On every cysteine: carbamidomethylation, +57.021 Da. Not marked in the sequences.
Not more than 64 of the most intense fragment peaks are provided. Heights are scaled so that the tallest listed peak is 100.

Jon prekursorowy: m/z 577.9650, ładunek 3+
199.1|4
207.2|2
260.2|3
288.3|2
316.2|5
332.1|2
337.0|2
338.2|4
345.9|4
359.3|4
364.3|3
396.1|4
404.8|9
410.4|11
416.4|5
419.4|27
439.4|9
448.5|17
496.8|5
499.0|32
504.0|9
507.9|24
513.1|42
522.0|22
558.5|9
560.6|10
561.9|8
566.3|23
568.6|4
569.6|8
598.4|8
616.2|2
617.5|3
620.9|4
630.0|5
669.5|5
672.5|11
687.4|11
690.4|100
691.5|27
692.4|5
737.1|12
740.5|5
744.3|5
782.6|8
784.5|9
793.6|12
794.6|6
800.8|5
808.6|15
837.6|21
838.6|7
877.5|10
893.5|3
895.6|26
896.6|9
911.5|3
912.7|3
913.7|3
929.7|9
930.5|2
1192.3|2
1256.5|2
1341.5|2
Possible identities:
1) GDSSTARMAIAPSAGALR (90%)
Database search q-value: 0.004; Organism: Homo sapiens; Precursor neutral mass: 1730.873 Da
What each peak is: 419.4 = y9-H2O++, 737.1 = y15++, 687.4 = b15++, 877.5 = b9, 439.4 = b9++, 598.4 = y12-H2O++, 416.4 = y4, 359.3 = y3, 338.2 = b7++, 260.2 = b3, 288.3 = y2

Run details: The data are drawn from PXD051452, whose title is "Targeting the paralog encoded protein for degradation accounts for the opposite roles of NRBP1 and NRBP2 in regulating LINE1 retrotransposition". The sample is from Homo sapiens. Sample conditions: strain: MCF-7; material: cells; extract: immunoprecipitate, in-gel trypsin digest. Protein digestion was performed with trypsin. Expect fragment mass errors of up to 0.5 m/z.